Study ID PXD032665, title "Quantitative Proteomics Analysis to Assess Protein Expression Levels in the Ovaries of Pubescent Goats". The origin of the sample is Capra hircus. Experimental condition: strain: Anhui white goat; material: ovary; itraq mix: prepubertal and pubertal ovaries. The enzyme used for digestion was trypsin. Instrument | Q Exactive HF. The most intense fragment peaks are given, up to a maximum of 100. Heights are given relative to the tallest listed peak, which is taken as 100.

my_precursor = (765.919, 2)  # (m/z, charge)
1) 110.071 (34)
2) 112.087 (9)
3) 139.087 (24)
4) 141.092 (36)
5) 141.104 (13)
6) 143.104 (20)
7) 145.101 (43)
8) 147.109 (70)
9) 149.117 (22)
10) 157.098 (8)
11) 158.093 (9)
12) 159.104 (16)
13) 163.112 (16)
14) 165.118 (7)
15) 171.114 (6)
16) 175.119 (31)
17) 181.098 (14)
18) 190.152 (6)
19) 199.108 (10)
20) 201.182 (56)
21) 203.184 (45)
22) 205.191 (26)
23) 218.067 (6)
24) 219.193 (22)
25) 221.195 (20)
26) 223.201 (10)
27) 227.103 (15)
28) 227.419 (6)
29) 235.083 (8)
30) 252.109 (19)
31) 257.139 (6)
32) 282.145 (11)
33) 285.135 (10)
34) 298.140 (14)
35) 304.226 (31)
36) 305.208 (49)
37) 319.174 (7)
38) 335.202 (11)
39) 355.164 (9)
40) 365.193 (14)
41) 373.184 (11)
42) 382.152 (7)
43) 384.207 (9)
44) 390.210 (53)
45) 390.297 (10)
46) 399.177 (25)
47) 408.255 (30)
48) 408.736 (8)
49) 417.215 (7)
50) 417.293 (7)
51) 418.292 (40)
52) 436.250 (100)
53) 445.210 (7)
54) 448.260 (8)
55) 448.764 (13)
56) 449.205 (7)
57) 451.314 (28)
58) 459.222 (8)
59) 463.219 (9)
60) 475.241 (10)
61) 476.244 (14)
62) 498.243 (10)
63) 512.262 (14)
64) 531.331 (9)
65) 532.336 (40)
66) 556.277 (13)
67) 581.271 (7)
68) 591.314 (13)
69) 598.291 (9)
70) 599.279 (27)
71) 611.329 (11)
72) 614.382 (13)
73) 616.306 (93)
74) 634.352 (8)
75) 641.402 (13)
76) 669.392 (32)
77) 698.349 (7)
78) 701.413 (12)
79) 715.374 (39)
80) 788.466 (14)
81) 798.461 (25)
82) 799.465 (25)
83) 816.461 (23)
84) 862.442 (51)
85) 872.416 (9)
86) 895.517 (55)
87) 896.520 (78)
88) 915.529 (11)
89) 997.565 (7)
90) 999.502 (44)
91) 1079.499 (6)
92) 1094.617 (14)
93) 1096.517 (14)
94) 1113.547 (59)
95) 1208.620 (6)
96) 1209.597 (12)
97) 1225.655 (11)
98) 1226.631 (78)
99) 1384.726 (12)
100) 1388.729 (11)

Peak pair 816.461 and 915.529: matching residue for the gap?
The step is 99.068; valine (V) has residue mass 99.068 and matches it.

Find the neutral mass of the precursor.
1529.823 Da, which is the difference m/z − 1.00728 multiplied by 2.

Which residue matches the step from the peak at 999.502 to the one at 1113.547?
The distance between the peaks is 114.045, which fits the residue mass of asparagine (N), 114.043.

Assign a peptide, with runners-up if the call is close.
[iTRAQ8plex]-LNHFVPEAGSR
Conf.: 0.99
Next best: none close

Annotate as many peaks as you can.
110.071 is Imm-H | 112.087 is Imm-R-NH3 | 158.093 is y1-NH3 | 175.119 is y1 | 298.140 is int PEA | 319.174 is y3 | 355.164 is int PEAG | 373.184 is y4-NH3 | 390.210 is y4 | 390.297 is a1 | 399.177 is int NHF | 498.243 is int NHFV | 532.336 is b2 | 598.291 is y6-H2O | 599.279 is y6-NH3 | 616.306 is y6 | 641.402 is a3 | 669.392 is b3 | 698.349 is y7-NH3 | 715.374 is y7 | 798.461 is b4-H2O | 799.465 is b4-H2O 13C | 816.461 is b4 | 862.442 is y8 | 915.529 is b5 | 999.502 is y9 | 1096.517 is y10-NH3 | 1113.547 is y10